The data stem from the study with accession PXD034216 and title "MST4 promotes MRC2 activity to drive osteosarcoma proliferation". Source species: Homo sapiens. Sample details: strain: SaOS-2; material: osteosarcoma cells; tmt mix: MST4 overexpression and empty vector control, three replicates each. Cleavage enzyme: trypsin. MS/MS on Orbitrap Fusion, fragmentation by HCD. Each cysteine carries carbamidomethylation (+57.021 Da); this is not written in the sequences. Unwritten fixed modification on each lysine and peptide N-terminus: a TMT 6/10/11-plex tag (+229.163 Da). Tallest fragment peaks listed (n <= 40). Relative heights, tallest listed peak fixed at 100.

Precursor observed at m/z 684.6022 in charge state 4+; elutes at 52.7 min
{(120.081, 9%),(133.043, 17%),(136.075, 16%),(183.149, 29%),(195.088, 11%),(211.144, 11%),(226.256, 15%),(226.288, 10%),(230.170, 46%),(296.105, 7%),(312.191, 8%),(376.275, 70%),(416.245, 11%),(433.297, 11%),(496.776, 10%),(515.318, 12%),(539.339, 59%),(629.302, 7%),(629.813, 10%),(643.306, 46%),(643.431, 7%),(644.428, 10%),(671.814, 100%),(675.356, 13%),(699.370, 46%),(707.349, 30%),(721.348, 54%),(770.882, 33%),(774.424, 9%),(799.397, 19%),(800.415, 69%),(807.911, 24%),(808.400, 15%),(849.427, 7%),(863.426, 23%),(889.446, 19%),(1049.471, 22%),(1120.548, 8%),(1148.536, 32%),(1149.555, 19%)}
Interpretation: WVCVDCVHGVVGQPLTCYK
Est. probability: 0.99
Calculated mass: 2734.3799 Da | Error: -0.1 ppm | Cleavages seen: 17 of 18 | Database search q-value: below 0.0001 | Source protein: DNA repair protein complementing XP-C cells (XPC, Q01831) | Position in protein: 542-560 | Taxon: Homo sapiens | Measured neutral mass: 2734.380 Da
Assigned peaks: imm. C(cam) 133.043, imm. Y 136.075, int PL-CO 183.149, int HG 195.088, int PL 211.144, whole tag 230.170, int PLT 312.191, y1+ 376.275, b1+ 416.245, y6-H2O++ 496.776, b2+ 515.318, y2+ 539.339, b8++ 643.306, b9++ 671.814, b3+ 675.356, y3+ 699.370, b10++ 721.348, b11++ 770.882, b4+ 774.424, b12++ 799.397, y4+ 800.415, b13++ 863.426, b5+ 889.446, b6+ 1049.471, a7+ 1120.548, b7+ 1148.536